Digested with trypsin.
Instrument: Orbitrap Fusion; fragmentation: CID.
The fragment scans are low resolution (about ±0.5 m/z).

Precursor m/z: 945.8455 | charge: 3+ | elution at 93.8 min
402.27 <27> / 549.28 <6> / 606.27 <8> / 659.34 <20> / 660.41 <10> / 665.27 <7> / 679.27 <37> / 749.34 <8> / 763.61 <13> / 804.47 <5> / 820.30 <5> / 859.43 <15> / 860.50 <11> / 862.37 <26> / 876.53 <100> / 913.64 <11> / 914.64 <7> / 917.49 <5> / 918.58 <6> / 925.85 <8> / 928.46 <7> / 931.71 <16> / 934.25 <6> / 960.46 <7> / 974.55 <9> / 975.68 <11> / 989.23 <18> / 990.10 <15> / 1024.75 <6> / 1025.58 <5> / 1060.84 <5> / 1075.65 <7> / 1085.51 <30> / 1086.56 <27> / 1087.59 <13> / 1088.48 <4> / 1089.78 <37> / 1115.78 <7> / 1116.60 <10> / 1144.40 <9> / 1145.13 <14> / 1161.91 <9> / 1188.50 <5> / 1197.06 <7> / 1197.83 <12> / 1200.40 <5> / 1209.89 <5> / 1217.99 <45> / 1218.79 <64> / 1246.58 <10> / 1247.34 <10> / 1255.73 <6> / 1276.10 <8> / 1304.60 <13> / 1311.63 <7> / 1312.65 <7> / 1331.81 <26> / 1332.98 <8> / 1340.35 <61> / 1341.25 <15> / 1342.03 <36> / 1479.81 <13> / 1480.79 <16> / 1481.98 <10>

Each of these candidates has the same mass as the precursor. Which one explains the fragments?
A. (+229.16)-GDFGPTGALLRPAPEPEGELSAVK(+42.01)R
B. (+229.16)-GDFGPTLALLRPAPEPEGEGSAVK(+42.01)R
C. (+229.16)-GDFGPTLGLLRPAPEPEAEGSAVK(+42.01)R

Best fit: C

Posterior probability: 99%
Annotation: 659.34 [y6+]; 859.43 [y8+]; 1085.51 [y10+]; 1311.63 [y12+]; 1479.81 [y14+]; 931.71 [y17++]; 960.46 [y18++]; 1115.78 [y21++]; 1144.40 [y22++]; 1217.99 [y23++]; 402.27 [b2+]; 549.28 [b3+]; 606.27 [b4+]; 804.47 [b6+]; 917.49 [b7+]; 974.55 [b8+]; 679.27 [b11++]; 989.23 [b17++]; 1024.75 [b18++]; 1197.06 [b22++]; 1246.58 [b23++]; 660.41 [y6+ isotope]